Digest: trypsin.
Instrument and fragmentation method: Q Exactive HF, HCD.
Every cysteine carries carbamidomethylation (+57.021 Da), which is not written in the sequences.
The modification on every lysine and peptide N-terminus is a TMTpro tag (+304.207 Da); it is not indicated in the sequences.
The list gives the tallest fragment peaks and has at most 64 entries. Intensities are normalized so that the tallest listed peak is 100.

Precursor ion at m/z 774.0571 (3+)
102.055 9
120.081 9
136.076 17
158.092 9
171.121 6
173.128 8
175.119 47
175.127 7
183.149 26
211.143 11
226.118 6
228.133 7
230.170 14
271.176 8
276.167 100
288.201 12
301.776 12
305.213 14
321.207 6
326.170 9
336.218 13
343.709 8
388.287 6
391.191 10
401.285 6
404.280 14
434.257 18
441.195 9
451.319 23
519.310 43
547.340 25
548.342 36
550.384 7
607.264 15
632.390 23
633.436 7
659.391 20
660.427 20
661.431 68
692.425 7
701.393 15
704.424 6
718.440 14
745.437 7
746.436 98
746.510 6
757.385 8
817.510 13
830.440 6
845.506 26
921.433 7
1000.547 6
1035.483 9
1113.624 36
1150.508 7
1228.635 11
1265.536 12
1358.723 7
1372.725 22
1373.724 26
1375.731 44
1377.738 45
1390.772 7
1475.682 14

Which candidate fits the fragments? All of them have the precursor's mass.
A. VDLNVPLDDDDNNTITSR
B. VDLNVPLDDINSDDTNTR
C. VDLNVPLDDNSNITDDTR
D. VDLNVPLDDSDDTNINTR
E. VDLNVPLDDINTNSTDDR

Select C (VDLNVPLDDNSNITDDTR).

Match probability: 99%
Ions assigned:
ion	m/z
y1	175.12
y2	276.17
y3	391.19
y5	607.26
y8	921.43
y9	1035.48
y10	1150.51
y11	1265.54
y13	1475.68
b1	404.28
b2	519.31
b3	632.39
b4	746.44
b5	845.51
y1-NH3	158.09
a4	718.44
a5	817.51
int(PLD)	326.17
int(PLDD)	441.20
cleaved tag	305.21